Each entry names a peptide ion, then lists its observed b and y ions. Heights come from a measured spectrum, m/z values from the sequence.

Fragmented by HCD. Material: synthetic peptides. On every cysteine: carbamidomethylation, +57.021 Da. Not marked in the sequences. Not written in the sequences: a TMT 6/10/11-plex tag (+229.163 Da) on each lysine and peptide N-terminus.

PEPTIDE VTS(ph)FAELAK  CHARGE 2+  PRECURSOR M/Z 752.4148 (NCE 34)
> Masse 329.239 Int. 100 [b1]
> Masse 376.276 Int. 75 [y1]
> Masse 430.286 Int. 39 [b2]
> Masse 447.313 Int. 53 [y2]
> Masse 560.397 Int. 48 [y3]
> Masse 689.440 Int. 42 [y4]
> Masse 760.477 Int. 37 [y5]
> Masse 815.390 Int. 5 [b5]
> Masse 907.545 Int. 28 [y6]
> Masse 944.433 Int. 8 [b6]
> Masse 1057.517 Int. 5 [b7]
> Masse 1074.543 Int. 3 [y7]
> Masse 1128.554 Int. 5 [b8]

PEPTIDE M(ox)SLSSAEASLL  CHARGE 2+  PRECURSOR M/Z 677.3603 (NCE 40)
> Masse 132.102 Int. 10 [y1]
> Masse 245.186 Int. 24 [y2]
> Masse 377.206 Int. 16 [b1]
> Masse 464.238 Int. 38 [b2]
> Masse 577.322 Int. 78 [b3]
> Masse 664.354 Int. 60 [b4]
> Masse 751.386 Int. 79 [b5]
> Masse 822.423 Int. 100 [b6]
> Masse 951.465 Int. 46 [b7]
> Masse 1022.503 Int. 10 [b8]
> Masse 1109.535 Int. 6 [b9]

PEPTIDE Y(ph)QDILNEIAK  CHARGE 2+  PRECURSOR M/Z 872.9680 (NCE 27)
> Masse 376.276 Int. 81 [y1]
> Masse 447.313 Int. 64 [y2]
> Masse 473.200 Int. 24 [b1]
> Masse 560.397 Int. 38 [y3]
> Masse 601.258 Int. 12 [b2]
> Masse 689.440 Int. 18 [y4]
> Masse 716.285 Int. 100 [b3]
> Masse 803.482 Int. 32 [y5]
> Masse 829.369 Int. 28 [b4]
> Masse 916.567 Int. 31 [y6]
> Masse 942.453 Int. 29 [b5]
> Masse 1029.651 Int. 50 [y7]
> Masse 1056.496 Int. 11 [b6]
> Masse 1144.677 Int. 10 [y8]
> Masse 1185.539 Int. 21 [b7]
> Masse 1272.736 Int. 7 [y9]
> Masse 1298.623 Int. 23 [b8]
> Masse 1369.660 Int. 19 [b9]

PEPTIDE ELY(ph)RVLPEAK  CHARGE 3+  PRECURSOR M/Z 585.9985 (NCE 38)
> Masse 337.208 Int. 33 [y4^2+]
> Masse 359.213 Int. 11 [b1]
> Masse 376.276 Int. 21 [y1]
> Masse 393.750 Int. 2 [y5^2+]
> Masse 436.217 Int. 34 [b4^2+]
> Masse 447.313 Int. 40 [y2]
> Masse 472.297 Int. 10 [b2]
> Masse 485.752 Int. 20 [b5^2+]
> Masse 521.335 Int. 2 [y7^2+]
> Masse 542.294 Int. 50 [b6^2+]
> Masse 576.355 Int. 20 [y3]
> Masse 590.820 Int. 3 [b7^2+]
> Masse 642.849 Int. 3 [y8^2+]
> Masse 655.341 Int. 14 [b8^2+]
> Masse 673.408 Int. 100 [y4]
> Masse 690.860 Int. 6 [b9^2+]
> Masse 699.391 Int. 16 [y9^2+]
> Masse 715.327 Int. 5 [b3]
> Masse 786.492 Int. 12 [y5]
> Masse 885.561 Int. 4 [y6]
> Masse 1083.580 Int. 5 [b6]

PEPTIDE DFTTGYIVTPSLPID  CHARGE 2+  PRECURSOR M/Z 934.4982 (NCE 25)
> Masse 247.129 Int. 3 [y2]
> Masse 344.182 Int. 100 [y3]
> Masse 457.266 Int. 7 [y4]
> Masse 593.313 Int. 2 [b3]
> Masse 641.350 Int. 40 [y6]
> Masse 694.361 Int. 2 [b4]
> Masse 742.398 Int. 18 [y7]
> Masse 751.382 Int. 2 [b5]
> Masse 841.467 Int. 2 [y8]
> Masse 914.446 Int. 18 [b6]
> Masse 1027.530 Int. 25 [b7]
> Masse 1126.598 Int. 39 [b8]
> Masse 1227.646 Int. 58 [b9]
> Masse 1411.731 Int. 5 [b11]
> Masse 1524.815 Int. 25 [b12]

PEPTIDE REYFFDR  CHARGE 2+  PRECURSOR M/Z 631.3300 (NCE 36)
> Masse 175.119 Int. 100 [y1]
> Masse 290.146 Int. 2 [y2]
> Masse 386.271 Int. 8 [b1]
> Masse 413.226 Int. 3 [b4^2+]
> Masse 437.214 Int. 2 [y3]
> Masse 486.761 Int. 2 [b5^2+]
> Masse 515.314 Int. 3 [b2]
> Masse 544.274 Int. 24 [b6^2+]
> Masse 584.283 Int. 2 [y4]
> Masse 678.377 Int. 1 [b3]
> Masse 747.346 Int. 7 [y5]
> Masse 825.446 Int. 3 [b4]
> Masse 876.389 Int. 11 [y6]
> Masse 972.514 Int. 4 [b5]
> Masse 1087.541 Int. 63 [b6]

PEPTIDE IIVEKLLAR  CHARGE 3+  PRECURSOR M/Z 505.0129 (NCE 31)
> Masse 175.119 Int. 61 [y1]
> Masse 246.156 Int. 4 [y2]
> Masse 343.254 Int. 20 [b1]
> Masse 359.240 Int. 2 [y3]
> Masse 415.295 Int. 29 [y5^2+]
> Masse 456.338 Int. 9 [b2]
> Masse 479.816 Int. 3 [y6^2+]
> Masse 521.357 Int. 51 [b5^2+]
> Masse 529.350 Int. 11 [y7^2+]
> Masse 555.407 Int. 8 [b3]
> Masse 577.899 Int. 57 [b6^2+]
> Masse 585.892 Int. 54 [y8^2+]
> Masse 634.441 Int. 72 [b7^2+]
> Masse 669.960 Int. 100 [b8^2+]
> Masse 684.449 Int. 12 [b4]

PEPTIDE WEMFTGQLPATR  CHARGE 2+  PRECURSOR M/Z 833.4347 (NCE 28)
> Masse 175.119 Int. 66 [y1]
> Masse 276.167 Int. 9 [y2]
> Masse 347.204 Int. 4 [y3]
> Masse 416.250 Int. 93 [b1]
> Masse 444.257 Int. 84 [y4]
> Masse 545.292 Int. 100 [b2]
> Masse 557.341 Int. 18 [y5]
> Masse 676.333 Int. 42 [b3]
> Masse 685.399 Int. 4 [y6]
> Masse 742.421 Int. 30 [y7]
> Masse 823.401 Int. 43 [b4]
> Masse 843.468 Int. 39 [y8]
> Masse 924.449 Int. 21 [b5]
> Masse 981.470 Int. 8 [b6]
> Masse 990.537 Int. 32 [y9]
> Masse 1109.529 Int. 32 [b7]
> Masse 1121.577 Int. 47 [y10]
> Masse 1222.613 Int. 51 [b8]
> Masse 1250.620 Int. 37 [y11]
> Masse 1491.750 Int. 6 [b11]

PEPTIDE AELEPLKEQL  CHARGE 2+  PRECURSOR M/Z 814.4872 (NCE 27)
> Masse 301.207 Int. 27 [b1]
> Masse 430.250 Int. 41 [b2]
> Masse 478.803 Int. 4 [y6^2+]
> Masse 543.334 Int. 29 [b3]
> Masse 620.389 Int. 48 [b7^2+]
> Masse 672.377 Int. 100 [b4]
> Masse 684.911 Int. 74 [b8^2+]
> Masse 746.461 Int. 11 [y4]
> Masse 748.940 Int. 92 [b9^2+]
> Masse 769.429 Int. 5 [b5]
> Masse 882.513 Int. 9 [b6]
> Masse 956.598 Int. 76 [y6]
> Masse 1085.640 Int. 21 [y7]
> Masse 1198.724 Int. 14 [y8]
> Masse 1327.767 Int. 12 [y9]

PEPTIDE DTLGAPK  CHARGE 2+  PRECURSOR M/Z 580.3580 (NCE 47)
> Masse 345.197 Int. 56 [b1]
> Masse 376.276 Int. 28 [y1]
> Masse 446.245 Int. 36 [b2]
> Masse 473.328 Int. 100 [y2]
> Masse 544.366 Int. 8 [y3]
> Masse 559.329 Int. 21 [b3]
> Masse 601.387 Int. 19 [y4]
> Masse 616.350 Int. 61 [b4]
> Masse 687.387 Int. 25 [b5]
> Masse 714.471 Int. 5 [y5]
> Masse 815.519 Int. 5 [y6]